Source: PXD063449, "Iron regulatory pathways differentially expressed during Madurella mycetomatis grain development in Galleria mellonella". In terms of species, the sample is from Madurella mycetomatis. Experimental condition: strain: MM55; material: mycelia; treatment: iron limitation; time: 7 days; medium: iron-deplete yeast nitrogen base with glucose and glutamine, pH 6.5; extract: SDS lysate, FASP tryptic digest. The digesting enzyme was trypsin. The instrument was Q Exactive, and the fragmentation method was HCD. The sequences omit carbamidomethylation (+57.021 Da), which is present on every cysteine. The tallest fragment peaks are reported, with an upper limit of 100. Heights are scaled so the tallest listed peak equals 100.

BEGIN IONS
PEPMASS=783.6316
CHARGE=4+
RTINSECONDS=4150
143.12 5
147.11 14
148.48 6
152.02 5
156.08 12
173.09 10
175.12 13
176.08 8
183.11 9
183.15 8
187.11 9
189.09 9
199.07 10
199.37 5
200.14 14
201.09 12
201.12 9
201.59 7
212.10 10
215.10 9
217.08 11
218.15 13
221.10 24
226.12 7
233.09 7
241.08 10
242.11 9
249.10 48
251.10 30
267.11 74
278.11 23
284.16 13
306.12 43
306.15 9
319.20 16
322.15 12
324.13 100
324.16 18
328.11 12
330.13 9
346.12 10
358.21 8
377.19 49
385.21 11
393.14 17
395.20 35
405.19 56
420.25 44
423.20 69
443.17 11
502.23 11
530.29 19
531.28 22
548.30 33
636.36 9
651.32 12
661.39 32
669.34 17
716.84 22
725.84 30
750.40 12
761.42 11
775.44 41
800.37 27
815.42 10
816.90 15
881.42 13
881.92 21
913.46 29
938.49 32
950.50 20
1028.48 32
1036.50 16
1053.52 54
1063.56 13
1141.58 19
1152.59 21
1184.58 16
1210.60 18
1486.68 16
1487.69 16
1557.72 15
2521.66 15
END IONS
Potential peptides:
1) EHGVPLFSSHMIDLSEEAVDYNIQTTAK 0.99
Modified residues: none
Source protein: Fructose-bisphosphate aldolase (MMYC01_201349, G0Z837)
Position in protein: 134-161
Taxon: Madurella mycetomatis
Residues the ladder does not order: E1-H2, P5-D13, L14-A18
Assignments: y(1) at 147.11 | int TA at 173.09 | int VD-CO at 187.11 | int SE-CO at 189.09 | int SE-H2O at 199.07 | y(2)-H2O at 200.14 | int EA at 201.09 | y(2)-NH3 at 201.12 | b(4)++ at 212.10 | int VD at 215.10 | int SE at 217.08 | y(2) at 218.15 | b(2)-H2O at 249.10 | b(2) at 267.11 | int YN at 278.11 | b(3)-H2O at 306.12 | y(3) at 319.20 | b(3) at 324.13 | int SEE-H2O at 328.11 | int EEA at 330.13 | int SEE at 346.12 | int PLF at 358.21 | int DYN at 393.14 | a(4) at 395.20 | b(4)-H2O at 405.19 | y(4) at 420.25 | b(4) at 423.20 | int SSHM at 443.17 | y(5)-H2O at 530.29 | y(5)-NH3 at 531.28 | y(5) at 548.30 | y(6) at 661.39 | int PLFSSH at 669.34 | b(13)-H2O++ at 716.84 | b(13)++ at 725.84 | y(7) at 775.44 | b(15)-H2O++ at 816.90 | b(16)-H2O++ at 881.42 | b(16)-H2O++ M+1 at 881.92 | y(8) at 938.49 | y(9)-NH3 at 1036.50 | y(9) at 1053.52 | y(10) at 1152.59